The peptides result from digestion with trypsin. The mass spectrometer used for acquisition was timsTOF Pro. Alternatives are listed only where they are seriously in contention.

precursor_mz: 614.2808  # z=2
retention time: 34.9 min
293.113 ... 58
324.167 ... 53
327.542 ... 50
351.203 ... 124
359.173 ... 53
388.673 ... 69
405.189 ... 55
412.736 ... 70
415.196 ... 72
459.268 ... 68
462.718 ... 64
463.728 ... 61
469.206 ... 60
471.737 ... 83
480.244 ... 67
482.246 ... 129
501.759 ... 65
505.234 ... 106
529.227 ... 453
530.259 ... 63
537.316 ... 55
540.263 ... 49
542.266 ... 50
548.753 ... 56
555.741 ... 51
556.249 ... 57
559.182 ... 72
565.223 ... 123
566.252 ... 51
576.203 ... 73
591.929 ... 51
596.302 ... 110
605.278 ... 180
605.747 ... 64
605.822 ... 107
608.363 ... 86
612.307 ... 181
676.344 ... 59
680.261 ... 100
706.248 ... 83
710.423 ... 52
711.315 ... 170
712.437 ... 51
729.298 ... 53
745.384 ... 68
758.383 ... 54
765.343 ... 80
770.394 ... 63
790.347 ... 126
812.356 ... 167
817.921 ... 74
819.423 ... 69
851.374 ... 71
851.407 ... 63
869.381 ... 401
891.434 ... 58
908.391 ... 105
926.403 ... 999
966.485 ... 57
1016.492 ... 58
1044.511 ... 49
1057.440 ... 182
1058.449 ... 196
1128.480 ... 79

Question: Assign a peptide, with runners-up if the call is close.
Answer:
1. VAMGGTDNMFGK (confidence 99%)

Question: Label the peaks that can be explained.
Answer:
- 351.203: y3
- 359.173: b4
- 482.246: y4
- 529.227: y10^2
- 555.741: y11-18^2
- 605.278: p-18^2
- 711.315: y6
- 729.298: b8-17
- 812.356: y7
- 851.374: y8-18
- 869.381: y8
- 908.391: y9-18
- 926.403: y9
- 1057.440: y10
- 1058.449: y10 M+1
- 1128.480: y11

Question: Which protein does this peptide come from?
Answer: OmpA family protein (FSA04_20875, A0A5C6KTH2), residues 341 to 352; the same sequence is also encoded elsewhere (other genes: 2).